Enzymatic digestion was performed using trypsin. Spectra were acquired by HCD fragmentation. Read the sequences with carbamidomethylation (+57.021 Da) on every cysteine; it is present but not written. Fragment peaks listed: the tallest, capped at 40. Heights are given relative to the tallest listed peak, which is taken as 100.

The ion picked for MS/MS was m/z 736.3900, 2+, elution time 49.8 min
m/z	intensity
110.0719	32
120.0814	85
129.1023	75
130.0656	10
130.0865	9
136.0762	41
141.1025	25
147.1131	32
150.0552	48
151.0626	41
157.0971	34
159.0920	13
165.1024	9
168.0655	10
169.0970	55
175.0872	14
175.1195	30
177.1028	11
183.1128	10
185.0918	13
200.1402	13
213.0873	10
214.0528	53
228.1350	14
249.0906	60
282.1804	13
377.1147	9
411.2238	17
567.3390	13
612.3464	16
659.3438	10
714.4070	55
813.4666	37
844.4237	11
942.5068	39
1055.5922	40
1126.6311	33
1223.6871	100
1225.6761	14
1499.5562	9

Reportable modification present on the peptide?
Yes, as follows: oxidation on M2.

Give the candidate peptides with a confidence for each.
TM[+15.9949]PALEVFAHALR
Match confidence: almost certain

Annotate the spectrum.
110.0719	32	H immonium
120.0814	85	F immonium
129.1023	75	unknown
130.0656	10	unknown
130.0865	9	unknown
136.0762	41	unknown
141.1025	25	internal PA-CO
147.1131	32	unknown
150.0552	48	unknown
151.0626	41	unknown
157.0971	34	unknown
159.0920	13	unknown
165.1024	9	unknown
168.0655	10	unknown
169.0970	55	internal PA
175.0872	14	unknown
175.1195	30	y1
177.1028	11	unknown
183.1128	10	unknown
185.0918	13	b2-CH4SO
200.1402	13	unknown
213.0873	10	unknown
214.0528	53	unknown
228.1350	14	unknown
249.0906	60	b2
282.1804	13	internal PAL
377.1147	9	unknown
411.2238	17	internal PALE
567.3390	13	y5
612.3464	16	y11++
659.3438	10	unknown
714.4070	55	y6
813.4666	37	y7
844.4237	11	unknown
942.5068	39	y8
1055.5922	40	y9
1126.6311	33	y10
1223.6871	100	y11
1225.6761	14	unknown
1499.5562	9	unknown

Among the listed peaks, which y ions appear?
y1, y5, y6, y7, y8, y9, y10 and y11.